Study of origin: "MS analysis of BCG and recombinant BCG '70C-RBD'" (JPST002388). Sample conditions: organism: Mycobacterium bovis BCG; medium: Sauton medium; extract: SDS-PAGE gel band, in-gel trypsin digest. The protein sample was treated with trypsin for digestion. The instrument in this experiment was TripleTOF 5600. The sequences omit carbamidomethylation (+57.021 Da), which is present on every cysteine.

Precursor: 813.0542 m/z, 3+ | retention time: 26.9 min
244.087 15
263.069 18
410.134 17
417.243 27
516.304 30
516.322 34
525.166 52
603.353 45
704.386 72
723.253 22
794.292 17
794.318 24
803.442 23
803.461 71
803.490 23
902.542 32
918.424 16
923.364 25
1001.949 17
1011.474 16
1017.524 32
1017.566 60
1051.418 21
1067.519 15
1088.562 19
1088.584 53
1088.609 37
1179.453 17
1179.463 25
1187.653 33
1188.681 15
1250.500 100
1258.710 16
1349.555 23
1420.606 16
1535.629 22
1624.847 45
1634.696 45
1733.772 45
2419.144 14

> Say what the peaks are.
m/z 417.243: y(3)
m/z 516.322: y(4)
m/z 603.353: y(5)
m/z 704.386: y(6)
m/z 803.461: y(7)
m/z 902.542: y(8)
m/z 1017.566: y(9)
m/z 1088.584: y(10)
m/z 1187.653: y(11)
m/z 1258.710: y(12)
m/z 263.069: b(2)
m/z 410.134: b(3)
m/z 525.166: b(4)
m/z 723.253: b(6)
m/z 794.292: b(7)
m/z 923.364: b(8)
m/z 1051.418: b(9)
m/z 1179.463: b(10)
m/z 1250.500: b(11)
m/z 1349.555: b(12)
m/z 1420.606: b(13)
m/z 1535.629: b(14)
m/z 1634.696: b(15)
m/z 1733.772: b(16)

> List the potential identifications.
- M[Oxidation]DFDPTAEQQAVADVVTSVLER (99%)

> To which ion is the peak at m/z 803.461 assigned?
What appears at m/z 803.461 is y(7), namely the last 7 residues (VTSVLER), charge 1+.

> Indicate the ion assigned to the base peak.
m/z 1250.500 = b(11); the first 11 residues (MDFDPTAEQQA), charge 1+.

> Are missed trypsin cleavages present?
Zero missed sites.

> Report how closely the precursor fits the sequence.
The mass error is -2.9 ppm, as the calculated m/z is 813.0566.